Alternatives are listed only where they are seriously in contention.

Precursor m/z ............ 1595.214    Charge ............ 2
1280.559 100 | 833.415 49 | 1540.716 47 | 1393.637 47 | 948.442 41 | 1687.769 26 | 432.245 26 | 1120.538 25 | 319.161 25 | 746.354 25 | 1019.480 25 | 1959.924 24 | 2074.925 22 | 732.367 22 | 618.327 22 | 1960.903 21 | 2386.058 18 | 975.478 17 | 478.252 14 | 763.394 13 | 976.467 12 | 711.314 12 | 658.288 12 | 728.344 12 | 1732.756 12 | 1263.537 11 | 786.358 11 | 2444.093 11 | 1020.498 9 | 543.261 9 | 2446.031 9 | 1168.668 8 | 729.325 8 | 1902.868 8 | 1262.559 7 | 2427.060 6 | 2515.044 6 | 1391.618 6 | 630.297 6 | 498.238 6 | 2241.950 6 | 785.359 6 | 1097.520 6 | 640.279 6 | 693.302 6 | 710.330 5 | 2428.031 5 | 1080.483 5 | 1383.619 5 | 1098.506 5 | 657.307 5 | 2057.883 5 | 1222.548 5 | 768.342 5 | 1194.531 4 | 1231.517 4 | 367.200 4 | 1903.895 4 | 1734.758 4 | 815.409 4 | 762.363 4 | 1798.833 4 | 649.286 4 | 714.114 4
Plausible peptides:
1) GTLSMANAGPNTN[+0.9840]GSQFFIC[+57.0215]TADTNWLDGK (fair, 80%)
2) GTLSMANAGPNTNGSQ[+0.9840]FFIC[+57.0215]TADTNWLDGK (speculative, 5%)
From protein: Peptidyl-prolyl cis-trans isomerase (ppiab, Q6PC53)
Residues: 96-125
Taxon: Danio rerio
Ion assignments (top candidate): y3+ = 319.161, y4+ = 432.245, b6-H2O+ = 543.261, y5+ = 618.327, b7-H2O+ = 657.307, b7-NH3+ = 658.288, b8-H2O+ = 728.344, b8-NH3+ = 729.325, y6+ = 732.367, b8+ = 746.354, b9-H2O+ = 785.359, b9-NH3+ = 786.358, y7-H2O+ = 815.409, y7+ = 833.415, y8+ = 948.442, y9+ = 1019.480, b12-H2O+ = 1097.520, b12-NH3+ = 1098.506, y10+ = 1120.538, y22++ = 1222.548, y11-H2O+ = 1262.559, y11-NH3+ = 1263.537, y11+ = 1280.559, y12+ = 1393.637, y13+ = 1540.716, y14+ = 1687.769, y15-NH3+ = 1798.833, y16+ = 1902.868, y17+ = 1959.924, y18-NH3+ = 2057.883, y18+ = 2074.925, y22-NH3+ = 2427.060, y22+ = 2444.093

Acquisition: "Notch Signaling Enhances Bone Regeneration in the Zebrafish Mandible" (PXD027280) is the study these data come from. Sample from Danio rerio. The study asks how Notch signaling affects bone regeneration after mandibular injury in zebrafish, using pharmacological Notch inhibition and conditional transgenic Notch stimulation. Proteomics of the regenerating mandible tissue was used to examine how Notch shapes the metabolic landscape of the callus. Experimental condition: material: regenerating mandible tissue. Digestion: trypsin. Spectra from Q Exactive HF. Peaks come from MaxQuant's processed lists, in which most multiply charged fragments are given as 1+.